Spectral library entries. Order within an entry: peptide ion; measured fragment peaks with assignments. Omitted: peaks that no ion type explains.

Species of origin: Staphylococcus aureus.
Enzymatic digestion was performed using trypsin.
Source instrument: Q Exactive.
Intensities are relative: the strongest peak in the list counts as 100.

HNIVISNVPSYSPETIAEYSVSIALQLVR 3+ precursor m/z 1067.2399
175.1183	6	y1
252.1085	3	b2
274.1862	5	y2
310.1389	7	int(PET-H2O)
328.1487	6	int(PET)
365.1920	4	b3
387.2707	6	y3
435.1859	4	int(PSYS)
464.2615	14	b4
515.3286	15	y4
577.3446	16	b5
628.4113	27	y5
641.3112	5	int(PETIAE)
661.2800	3	int(PSYSPE)
699.4493	42	y6
760.4076	5	b7-H2O
778.4195	15	b7
812.5336	21	y7
849.4896	10	a8
860.4628	10	b8-NH3
877.4871	100	b8
899.5656	76	y8
945.0206	3	y17^2+
998.6340	29	y9
1085.6644	44	y10
1142.5569	3	b21-NH3^2+
1196.6422	3	a11
1206.6155	3	b11-H2O
1224.6339	18	b11
1248.7294	33	y11
1293.6593	9	b12-H2O
1311.6654	37	b12
1377.7684	23	y12
1430.8009	3	y13-H2O
1448.8065	36	y13
1537.7594	4	b14
1561.8950	5	y14
1620.7949	4	b15-H2O
1638.8043	4	b15
1662.9359	3	y15
1733.8829	7	b16-H2O
1751.8876	6	b16
1822.9268	3	b17
1889.0227	5	y17
1951.9666	3	b18
2323.2217	4	y21
How sure: high

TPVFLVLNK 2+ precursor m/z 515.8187
120.0807	9	immonium F
129.1021	16	y1-H2O
130.0861	5	y1-NH3
147.1124	8	y1
169.1332	31	int(PV-CO)
171.1124	28	a2
181.0970	2	b2-H2O
185.1647	4	int(LV-CO)
197.1280	21	int(PV)
199.1072	25	b2
213.1590	6	int(LV)
219.1486	6	int(VF-CO)
228.1337	2	int(LN)
243.1450	3	y2-H2O
244.1285	8	y2-NH3
247.1435	7	int(VF)
261.1557	30	y2
280.1647	8	b3-H2O
298.1756	20	b3
326.2435	2	int(LVL)
327.2021	2	int(VLN)
344.1959	13	int(PVF)
357.2119	5	y3-NH3
360.2274	28	int(VFL)
374.2391	34	y3
417.2494	3	a4
427.2340	2	b4-H2O
445.2444	8	b4
456.2831	2	y4-NH3
457.2805	15	int(PVFL)
459.2957	7	int(VFLV)
473.3079	27	y4
506.8117	4	prec-H2O^2+
540.3165	6	b5-H2O
556.3477	9	int(PVFLV)
558.3274	10	b5
586.3910	37	y5
639.3839	5	b6-H2O
657.3953	6	b6
669.4337	3	int(PVFLVL)
716.4339	4	y6-NH3
733.4589	100	y6
832.5270	49	y7
929.5800	39	y8
How sure: high

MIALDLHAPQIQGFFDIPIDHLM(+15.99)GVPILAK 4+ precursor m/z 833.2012
120.0807	14	immonium F
129.1021	10	y1-H2O
183.1489	9	int(IP-CO)
211.1440	7	int(IP)
217.1366	100	a2
245.1316	39	b2
316.1686	22	b3
324.2285	11	int(IPI)
331.2335	17	y3
410.1707	9	int(FFD)
437.2147	13	int(DLHA)
467.1916	12	int(GFFD)
541.3705	48	y5
545.7896	16	b10^2+
780.4960	11	y8-CH4SO
865.4597	36	b8
865.9966	10	y16-CH4SO^2+
897.9882	7	y16^2+
957.5786	13	y9
1029.2230	12	y28^3+
1090.5714	43	b10
1094.6340	8	y10
1095.6398	8	y10 M+1
1203.6560	22	b11
1355.8081	10	y13-CH4SO
1419.8019	98	y13
1532.8854	32	y14
1647.9093	22	y15
1942.0468	14	y17
1999.0670	34	y18
2110.1035	7	y19-NH3
How sure: high

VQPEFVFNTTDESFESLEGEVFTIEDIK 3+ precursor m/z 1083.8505
227.1018	6	int(PE)
228.1321	6	b2
374.1700	20	int(PEF)
375.2216	13	y3
473.2379	18	int(PEFV)
504.2646	29	y4
601.2958	18	b5
617.3516	14	y5
620.3012	7	int(PEFVF)
700.3624	37	b6
718.3959	39	y6
847.4300	24	b7
865.4636	65	y7
961.4774	8	b8
964.5306	29	y8
1093.5730	26	y9
1150.5941	100	y10
1279.6339	57	y11
1392.7212	14	y12
1407.6396	9	b12
1479.7605	17	y13
How sure: high

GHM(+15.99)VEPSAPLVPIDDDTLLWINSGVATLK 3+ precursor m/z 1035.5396
147.1125	5	y1
183.1488	6	int(PL-CO)
211.1437	12	int(PL)
310.2137	7	int(PLV)
361.2449	9	y3
432.2814	16	y4
441.1970	24	b4
461.7066	13	b9^2+
518.2485	10	b10^2+
556.2250	15	int(PIDDD)
565.3360	9	int(PSAPLV)
570.2346	20	b5
675.4047	18	y7
789.4463	62	y8
807.3441	13	b8-H2O
825.3513	33	b8
902.5289	74	y9
1070.5599	21	b11-CH4SO
1088.6108	100	y10
1134.5582	70	b11
1201.6960	47	y11
1971.0472	13	y18
How sure: high